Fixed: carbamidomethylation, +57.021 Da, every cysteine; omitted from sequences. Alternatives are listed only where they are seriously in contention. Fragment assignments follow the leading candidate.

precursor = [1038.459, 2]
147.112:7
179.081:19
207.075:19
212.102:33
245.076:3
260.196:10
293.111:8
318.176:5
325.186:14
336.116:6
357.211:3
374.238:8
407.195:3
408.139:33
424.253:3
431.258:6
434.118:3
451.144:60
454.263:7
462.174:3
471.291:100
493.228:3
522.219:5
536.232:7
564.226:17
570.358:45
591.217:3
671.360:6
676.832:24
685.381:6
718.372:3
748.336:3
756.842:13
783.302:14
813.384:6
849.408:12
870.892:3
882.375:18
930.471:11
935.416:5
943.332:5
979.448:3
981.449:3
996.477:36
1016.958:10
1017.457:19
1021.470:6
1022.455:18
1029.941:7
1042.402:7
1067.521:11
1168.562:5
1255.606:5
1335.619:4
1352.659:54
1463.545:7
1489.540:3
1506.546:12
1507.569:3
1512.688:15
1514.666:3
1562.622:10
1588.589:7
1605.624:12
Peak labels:
m/z 147.112: y1+ +K
m/z 260.196: y2+ +I
m/z 374.238: y3+ +N
m/z 471.291: y4+ +P
m/z 570.358: y5+ +V
m/z 685.381: y6+ +D
m/z 930.471: y8+ +NM
m/z 1067.521: y9+ +H
m/z 1168.562: y10+ +T
m/z 1255.606: y11+ +S
m/z 1352.659: y12+ +P
m/z 676.832: y12++
m/z 1512.688: y13+ +C
m/z 756.842: y13++
m/z 813.384: y14++ +I
m/z 870.892: y15++ +D
m/z 935.416: y16++ +E
m/z 207.075: b1+ +(carb)-Y
m/z 336.116: b2+ +E
m/z 451.144: b3+ +D
m/z 564.226: b4+ +I
m/z 1506.546: b12+
m/z 1605.624: b13+ +V
m/z 357.211: y3-NH3+
m/z 454.263: y4-NH3+
m/z 1335.619: y12-NH3+
m/z 748.336: y13-NH3++
m/z 1489.540: b12-NH3+
m/z 1588.589: b13-NH3+
m/z 179.081: a1+
m/z 536.232: a4+
m/z 1029.941: prec-NH3++
m/z 212.102: int(PN)
m/z 245.076: int(ED)
m/z 325.186: int(PNI)
m/z 424.253: int(VPNI)
Match: (carb)-YEDICPSTHNMDVPNIK
Estimated probability: 99%
Elemental formula: C87H134N24O31S2
Theoretical neutral mass: 2074.9088 Da
Intensity explained: 69%
Bond coverage: 15 of 16
Neutral mass: 2074.903 Da

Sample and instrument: Sample source (organism): Homo sapiens. Recorded for this sample: material: glioblastoma cell line cells. Fragmentation used: HCD.